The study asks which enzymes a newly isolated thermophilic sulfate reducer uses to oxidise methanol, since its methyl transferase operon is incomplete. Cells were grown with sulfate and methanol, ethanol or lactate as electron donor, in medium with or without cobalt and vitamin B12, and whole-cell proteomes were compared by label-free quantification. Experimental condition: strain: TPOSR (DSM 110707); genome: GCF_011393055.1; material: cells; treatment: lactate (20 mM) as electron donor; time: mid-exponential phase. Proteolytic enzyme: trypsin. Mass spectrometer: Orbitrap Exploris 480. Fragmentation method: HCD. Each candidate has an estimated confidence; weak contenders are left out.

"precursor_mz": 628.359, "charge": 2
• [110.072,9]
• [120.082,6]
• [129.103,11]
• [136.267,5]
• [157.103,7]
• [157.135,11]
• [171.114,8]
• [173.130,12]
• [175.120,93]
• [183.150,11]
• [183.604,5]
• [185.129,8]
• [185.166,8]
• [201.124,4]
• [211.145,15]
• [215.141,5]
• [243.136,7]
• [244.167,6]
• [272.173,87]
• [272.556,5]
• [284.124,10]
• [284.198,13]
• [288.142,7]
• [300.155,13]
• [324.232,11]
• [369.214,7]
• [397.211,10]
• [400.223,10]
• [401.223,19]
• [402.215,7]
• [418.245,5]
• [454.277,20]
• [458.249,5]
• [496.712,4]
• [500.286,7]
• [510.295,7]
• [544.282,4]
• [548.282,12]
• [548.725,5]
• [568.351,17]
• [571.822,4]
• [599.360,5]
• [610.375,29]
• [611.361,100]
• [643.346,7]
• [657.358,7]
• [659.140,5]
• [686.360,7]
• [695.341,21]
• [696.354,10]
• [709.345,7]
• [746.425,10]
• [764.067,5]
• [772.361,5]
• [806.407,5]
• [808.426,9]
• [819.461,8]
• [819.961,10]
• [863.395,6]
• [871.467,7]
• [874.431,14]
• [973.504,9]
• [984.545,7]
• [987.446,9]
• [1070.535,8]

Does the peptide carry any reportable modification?
No, none.

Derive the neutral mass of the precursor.
1254.703 Da, from (m/z − 1.00728) × 2.

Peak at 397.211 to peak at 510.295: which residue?
The gap amounts to 113.084; the matching residue is leucine or isoleucine (L/I) at residue mass 113.084.

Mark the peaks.
175.120  y1 +R
272.173  y2 +P
500.286  y4 +ID
599.360  y5 +V
746.425  y6 +F
571.822  y10²⁺
211.145  b2 +LP
397.211  b4 +DA
510.295  b5 +L
984.545  b9
183.150  a2
369.214  a4
284.124  int PDA
300.155  int DAL
544.282  int PDALF
643.346  int PDALFV
120.082  Imm-F

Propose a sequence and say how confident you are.
1) LPDALFVIDPR (99%)